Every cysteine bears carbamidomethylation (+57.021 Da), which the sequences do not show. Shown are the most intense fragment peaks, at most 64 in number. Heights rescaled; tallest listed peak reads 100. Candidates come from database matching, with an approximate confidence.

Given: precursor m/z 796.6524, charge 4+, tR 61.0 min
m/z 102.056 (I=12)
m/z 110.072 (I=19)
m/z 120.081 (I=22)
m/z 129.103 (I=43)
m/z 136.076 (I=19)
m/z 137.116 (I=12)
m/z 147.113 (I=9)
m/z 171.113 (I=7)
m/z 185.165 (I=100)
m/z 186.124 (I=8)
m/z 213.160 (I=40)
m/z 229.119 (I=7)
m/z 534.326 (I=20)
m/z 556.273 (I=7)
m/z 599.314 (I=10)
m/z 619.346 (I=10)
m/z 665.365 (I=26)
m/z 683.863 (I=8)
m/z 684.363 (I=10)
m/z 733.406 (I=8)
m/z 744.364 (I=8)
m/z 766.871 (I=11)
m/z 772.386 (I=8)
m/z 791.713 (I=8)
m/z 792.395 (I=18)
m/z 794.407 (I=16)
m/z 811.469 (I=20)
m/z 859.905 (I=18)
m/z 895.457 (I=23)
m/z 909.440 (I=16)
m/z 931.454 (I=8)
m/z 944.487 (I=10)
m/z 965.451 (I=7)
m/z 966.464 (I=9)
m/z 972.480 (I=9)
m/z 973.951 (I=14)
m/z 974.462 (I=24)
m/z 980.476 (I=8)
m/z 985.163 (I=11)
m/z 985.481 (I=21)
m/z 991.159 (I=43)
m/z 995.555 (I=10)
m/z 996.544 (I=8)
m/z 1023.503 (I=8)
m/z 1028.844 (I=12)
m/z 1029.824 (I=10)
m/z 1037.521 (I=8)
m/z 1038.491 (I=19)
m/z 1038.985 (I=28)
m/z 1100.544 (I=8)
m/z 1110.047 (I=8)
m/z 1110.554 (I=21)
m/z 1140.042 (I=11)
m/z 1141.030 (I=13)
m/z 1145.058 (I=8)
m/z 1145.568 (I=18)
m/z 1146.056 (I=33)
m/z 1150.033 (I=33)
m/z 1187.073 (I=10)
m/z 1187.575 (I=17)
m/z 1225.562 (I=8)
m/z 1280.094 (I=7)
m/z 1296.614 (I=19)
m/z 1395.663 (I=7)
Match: VLGGLGKDAPSLEEVEGHVADGSATEMGTTKK, almost certain
Molecular formula: C134H223N37O50S
Intensity explained: 73%
Bonds covered: 19 of 31
Fragment annotation:
102.056	immonium E
110.072	immonium H
129.103	y_1-H2O
147.113	y_1
171.113	LG internal
185.165	a_2
186.124	GK internal
213.160	b_2
229.119	EV internal
534.326	y_5
619.346	b_13 2+
665.365	y_6
683.863	b_14 2+
684.363	b_14 2+ M+1
733.406	b_15 2+
766.871	y_15 2+
791.713	y_23 3+
792.395	prec-NH3 4+
794.407	y_7
811.469	b_9
859.905	y_17 2+
895.457	y_8
909.440	y_18 2+
944.487	b_19 2+
965.451	y_19-NH3 2+
973.951	y_19 2+
974.462	y_19 2+ M+1
991.159	y_30 3+
995.555	b_11
1028.844	y_31 3+
1037.521	b_21 2+
1038.491	y_20 2+
1038.985	y_20 2+ M+1
1100.544	b_23-H2O 2+
1110.554	y_11
1145.058	b_24 2+
1145.568	b_24 2+ M+1
1187.073	y_23 2+
1187.575	y_23 2+ M+1
1225.562	y_12
1280.094	y_25 2+
1296.614	y_13
1395.663	y_14

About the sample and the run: Sampled organism(s): Homo sapiens. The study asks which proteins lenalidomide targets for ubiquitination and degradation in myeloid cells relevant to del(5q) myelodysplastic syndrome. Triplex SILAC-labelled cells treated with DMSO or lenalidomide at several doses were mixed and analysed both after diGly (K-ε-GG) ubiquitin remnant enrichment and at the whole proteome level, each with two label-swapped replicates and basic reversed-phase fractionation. Sample conditions: extract: whole proteome; method: triplex SILAC (light/medium/heavy), basic reversed-phase fractionation, Q Exactive; silac mix: light DMSO, medium lenalidomide 1 uM, heavy lenalidomide 10 uM; fraction: 03. Proteins were proteolysed with trypsin. Fragmentation = HCD.